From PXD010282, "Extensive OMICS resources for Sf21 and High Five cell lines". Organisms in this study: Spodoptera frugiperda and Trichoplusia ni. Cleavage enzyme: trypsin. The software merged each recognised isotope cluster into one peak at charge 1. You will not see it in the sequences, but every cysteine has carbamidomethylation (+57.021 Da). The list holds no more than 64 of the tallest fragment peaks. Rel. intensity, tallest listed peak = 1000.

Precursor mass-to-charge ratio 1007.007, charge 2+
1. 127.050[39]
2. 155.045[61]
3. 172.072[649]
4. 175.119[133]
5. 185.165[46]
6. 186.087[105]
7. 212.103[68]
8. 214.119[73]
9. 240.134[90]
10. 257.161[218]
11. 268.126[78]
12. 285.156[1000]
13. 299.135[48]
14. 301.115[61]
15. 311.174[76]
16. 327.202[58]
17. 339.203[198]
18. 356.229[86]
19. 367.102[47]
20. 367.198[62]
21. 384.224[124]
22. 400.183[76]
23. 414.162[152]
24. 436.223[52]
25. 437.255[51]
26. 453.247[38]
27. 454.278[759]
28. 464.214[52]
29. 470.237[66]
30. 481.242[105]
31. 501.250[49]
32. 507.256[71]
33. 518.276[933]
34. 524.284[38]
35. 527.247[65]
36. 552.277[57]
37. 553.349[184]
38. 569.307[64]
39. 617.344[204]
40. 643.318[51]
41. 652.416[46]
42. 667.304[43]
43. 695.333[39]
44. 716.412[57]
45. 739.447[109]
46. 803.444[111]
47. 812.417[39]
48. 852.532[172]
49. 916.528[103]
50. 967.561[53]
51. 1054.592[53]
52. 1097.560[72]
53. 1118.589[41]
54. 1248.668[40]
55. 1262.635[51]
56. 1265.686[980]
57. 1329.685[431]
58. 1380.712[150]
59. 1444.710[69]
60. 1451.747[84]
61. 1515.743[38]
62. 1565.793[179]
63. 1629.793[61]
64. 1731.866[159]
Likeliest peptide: GNLVNADPNSDLSVVPVM[+15.9949]R
ID confidence: secure, 99%
Modifications: oxidation on M18
Chemical formula: C84H141N25O30S
Theoretical neutral mass: 2011.9997 Da
Matched intensity: 86%
Bonds covered: 13 of 18
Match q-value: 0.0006
Fragment annotation:
285.156	b3
1265.686	y12-CH4SO
518.276	y4
454.278	y4-CH4SO
172.072	b2
1329.685	y12
257.161	a3
617.344	y5
553.349	y5-CH4SO
1565.793	y15-CH4SO
852.532	y8-CH4SO
414.162	int. DPNS
1380.712	y13-CH4SO
175.119	y1
384.224	b4
803.444	y7
739.447	y7-CH4SO
186.087	int. NA
481.242	b5-NH3
916.528	y8
356.229	a4
1451.747	y14-CH4SO
268.126	b3-NH3
400.183	int. VNAD
214.119	int. VN
1444.710	y13
212.103	int. PN
527.247	int. PNSDL
569.307	b6
367.198	b4-NH3
301.115	int. NAD
155.045	b2-NH3
1629.793	y15
327.202	int. NLV
552.277	b6-NH3
716.412	y6
1054.592	y10-CH4SO
967.561	y9-CH4SO
501.250	y4-NH3
299.135	int. PNS
652.416	y6-CH4SO
667.304	b7-NH3
1118.589	y10
1515.743	y14